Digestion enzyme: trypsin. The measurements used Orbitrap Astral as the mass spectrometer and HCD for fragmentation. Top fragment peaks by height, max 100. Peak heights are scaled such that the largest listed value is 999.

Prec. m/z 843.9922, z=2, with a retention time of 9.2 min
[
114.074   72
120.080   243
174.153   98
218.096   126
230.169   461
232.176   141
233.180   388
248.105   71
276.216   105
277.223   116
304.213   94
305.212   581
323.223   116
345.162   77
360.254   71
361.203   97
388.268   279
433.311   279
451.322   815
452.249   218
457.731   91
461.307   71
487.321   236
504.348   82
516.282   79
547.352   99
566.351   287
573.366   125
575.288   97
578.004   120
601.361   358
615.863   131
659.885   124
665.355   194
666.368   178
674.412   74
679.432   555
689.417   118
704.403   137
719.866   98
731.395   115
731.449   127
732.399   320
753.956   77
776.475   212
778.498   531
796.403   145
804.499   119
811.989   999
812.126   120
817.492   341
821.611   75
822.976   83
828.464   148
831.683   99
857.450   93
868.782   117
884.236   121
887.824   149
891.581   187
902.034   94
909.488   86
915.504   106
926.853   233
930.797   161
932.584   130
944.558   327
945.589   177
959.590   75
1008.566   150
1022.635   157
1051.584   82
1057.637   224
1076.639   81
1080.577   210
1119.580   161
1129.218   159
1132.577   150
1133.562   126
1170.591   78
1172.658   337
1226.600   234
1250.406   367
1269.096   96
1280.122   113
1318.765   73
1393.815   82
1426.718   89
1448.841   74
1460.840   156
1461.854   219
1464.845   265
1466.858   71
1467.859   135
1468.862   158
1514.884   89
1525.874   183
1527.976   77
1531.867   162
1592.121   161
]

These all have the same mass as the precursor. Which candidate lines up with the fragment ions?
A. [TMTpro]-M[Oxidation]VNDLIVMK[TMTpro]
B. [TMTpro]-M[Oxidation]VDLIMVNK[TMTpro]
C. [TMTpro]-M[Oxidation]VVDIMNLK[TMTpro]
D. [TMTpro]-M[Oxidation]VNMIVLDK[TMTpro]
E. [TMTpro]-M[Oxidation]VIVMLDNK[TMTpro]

Choose D, [TMTpro]-M[Oxidation]VNMIVLDK[TMTpro]. Series b and y, matched ions: 4 for A, 2 for B, 2 for C, 11 for D and 2 for E.

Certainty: 0.99
Peak identities: {"305.212": "intact tag", "433.311": "y1-H2O", "451.322": "y1", "452.249": "b1", "487.321": "b2-CH4SO", "566.351": "y2", "601.361": "b3-CH4SO", "665.355": "b3", "679.432": "y3", "778.498": "y4", "796.403": "b4", "811.989": "parent-CH4SO^2", "891.581": "y5", "909.488": "b5", "944.558": "b6-CH4SO", "1008.566": "b6", "1022.635": "y6", "1057.637": "b7-CH4SO"}